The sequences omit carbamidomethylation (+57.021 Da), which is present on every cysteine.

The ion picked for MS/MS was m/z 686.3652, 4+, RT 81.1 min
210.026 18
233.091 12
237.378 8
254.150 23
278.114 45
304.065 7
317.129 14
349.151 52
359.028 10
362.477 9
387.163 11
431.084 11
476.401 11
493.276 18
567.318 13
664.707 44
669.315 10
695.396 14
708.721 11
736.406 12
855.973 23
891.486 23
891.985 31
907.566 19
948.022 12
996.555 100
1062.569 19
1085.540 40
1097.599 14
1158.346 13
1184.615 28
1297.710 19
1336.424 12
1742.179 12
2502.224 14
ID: ASIYNAMPLAGVEKLVAFMKDFQAK, high, 90%
Calculated monoisotopic mass: 2741.4285 Da
Error: +1.2 ppm
Intensity explained: 70%
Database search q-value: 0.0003
Residues whose order the peaks leave open: A1-N5, A6-M7, G11-K14, A17-M19, K20-D21, F22-K25
Identified fragments: y4 493.276, y6 736.406, y9 1085.540, y10 1184.615, y11 1297.710, y15^2+ 855.973, y16^2+ 891.486, y17^2+ 948.022, y18^2+ 996.555, y18^3+ 664.707, y20^2+ 1097.599, b3-18 254.150, YN internal 278.114, NAM internal 317.129, YNA internal 349.151, PLAGVE internal 567.318, y16^2+ M+1 891.985

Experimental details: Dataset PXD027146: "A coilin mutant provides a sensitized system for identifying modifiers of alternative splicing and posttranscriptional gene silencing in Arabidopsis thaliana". The specimen is from Arabidopsis thaliana. Recorded for this sample: strain: Col-0; material: seedlings; time: 2 weeks old. The protein sample was treated with trypsin for digestion. Fragmentation: HCD; instrument: Q Exactive.